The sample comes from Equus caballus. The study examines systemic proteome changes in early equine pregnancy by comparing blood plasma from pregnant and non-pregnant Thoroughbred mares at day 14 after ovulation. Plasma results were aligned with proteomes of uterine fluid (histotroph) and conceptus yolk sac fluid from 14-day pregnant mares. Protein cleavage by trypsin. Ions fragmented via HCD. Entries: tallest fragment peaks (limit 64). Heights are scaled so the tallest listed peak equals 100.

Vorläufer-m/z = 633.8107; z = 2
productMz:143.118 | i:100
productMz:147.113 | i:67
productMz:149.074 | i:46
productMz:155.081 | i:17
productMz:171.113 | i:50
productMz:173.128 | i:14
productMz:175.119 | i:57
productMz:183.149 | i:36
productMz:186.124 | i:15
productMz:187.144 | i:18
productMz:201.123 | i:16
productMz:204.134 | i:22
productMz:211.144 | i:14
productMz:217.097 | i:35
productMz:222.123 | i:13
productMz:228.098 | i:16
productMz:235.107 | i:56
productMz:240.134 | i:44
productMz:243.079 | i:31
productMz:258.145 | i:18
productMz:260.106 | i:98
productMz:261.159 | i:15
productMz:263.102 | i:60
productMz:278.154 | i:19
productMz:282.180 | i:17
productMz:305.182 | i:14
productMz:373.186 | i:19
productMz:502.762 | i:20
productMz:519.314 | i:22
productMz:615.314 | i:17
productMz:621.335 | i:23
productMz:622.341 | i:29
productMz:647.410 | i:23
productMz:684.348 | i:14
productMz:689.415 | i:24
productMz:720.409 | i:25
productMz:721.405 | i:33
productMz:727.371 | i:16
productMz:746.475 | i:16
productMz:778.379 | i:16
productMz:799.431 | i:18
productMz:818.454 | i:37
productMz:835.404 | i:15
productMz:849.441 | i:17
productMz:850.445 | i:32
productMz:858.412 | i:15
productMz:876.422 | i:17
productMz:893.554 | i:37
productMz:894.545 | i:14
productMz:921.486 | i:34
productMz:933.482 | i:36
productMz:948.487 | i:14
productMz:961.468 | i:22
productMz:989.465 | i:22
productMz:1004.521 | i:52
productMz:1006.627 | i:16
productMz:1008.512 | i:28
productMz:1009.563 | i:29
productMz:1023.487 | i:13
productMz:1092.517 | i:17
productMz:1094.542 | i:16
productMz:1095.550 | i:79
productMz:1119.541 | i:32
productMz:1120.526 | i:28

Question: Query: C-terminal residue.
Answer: It is lysine (K).

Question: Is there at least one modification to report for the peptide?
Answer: No, none to report.

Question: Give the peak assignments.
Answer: 147.113 (y1) | 235.107 (a2) | 263.102 (b2) | 278.154 (y2) | 502.762 (y9^2+) | 689.415 (y6) | 818.454 (y7) | 933.482 (y8) | 961.468 (a9) | 989.465 (b9) | 1004.521 (y9) | 1119.541 (y10)

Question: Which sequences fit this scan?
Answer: {"FDADELRAAMK": "confident"}
Looks chimeric with: MQIFVKTLTGK (2+), giving 204.134 (y2) | 260.106 (b2) | 305.182 (y3) | 519.314 (y5) | 647.410 (y6) | 746.475 (y7) | 1006.627 (y9)